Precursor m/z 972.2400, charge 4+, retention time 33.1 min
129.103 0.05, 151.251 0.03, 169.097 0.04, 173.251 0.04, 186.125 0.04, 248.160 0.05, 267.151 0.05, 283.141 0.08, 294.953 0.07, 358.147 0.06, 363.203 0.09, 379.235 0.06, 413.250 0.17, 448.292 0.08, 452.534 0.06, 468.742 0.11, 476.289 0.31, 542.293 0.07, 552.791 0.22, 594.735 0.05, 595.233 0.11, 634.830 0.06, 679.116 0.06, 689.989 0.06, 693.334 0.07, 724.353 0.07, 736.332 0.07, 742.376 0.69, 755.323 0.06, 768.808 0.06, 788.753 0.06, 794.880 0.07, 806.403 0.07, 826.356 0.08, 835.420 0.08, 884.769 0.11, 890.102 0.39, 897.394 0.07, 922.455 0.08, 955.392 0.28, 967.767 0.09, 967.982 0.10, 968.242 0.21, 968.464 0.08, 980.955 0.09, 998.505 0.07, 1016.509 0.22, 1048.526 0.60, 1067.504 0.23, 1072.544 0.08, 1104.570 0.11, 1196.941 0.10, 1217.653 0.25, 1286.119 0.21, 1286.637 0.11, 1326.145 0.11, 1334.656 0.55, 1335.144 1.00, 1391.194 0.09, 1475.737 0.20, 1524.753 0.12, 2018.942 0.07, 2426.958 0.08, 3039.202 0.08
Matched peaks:
248.160 y2 +TK
806.403 y8
1067.504 y11 +SSS
1286.119 y25++
1334.656 y26++ +P
890.102 y26+++
1391.194 y27++ +L
1048.526 y31+++
413.250 b4
542.293 b5 +E
742.376 b7 +EA
468.742 b9++ +PP
1104.570 b11 +PA
552.791 b11++
1217.653 b12 +L
129.103 y1-H2O
1326.145 y26-NH3++
283.141 b3-NH3
724.353 b7-H2O
1016.509 b10-NH3
169.097 internal AP
186.125 internal GK
363.203 internal APPP
379.235 internal PPAL
476.289 internal PPPAL
Peptide: NGKLEEAPPPALPPPPRPVADKDTSNESSSGSATQNTK as its M+1 isotope, 80%; NGKLEEAPPPALPPPPRPVADKDTSN[Deamidated]ESSSGSATQNTK, 10%
Taxon: Homo sapiens | Precursor neutral mass: 3884.931 Da (M+1 peak)

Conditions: organism=Homo sapiens. Enzymatic digestion was performed using trypsin. Fragmented using HCD.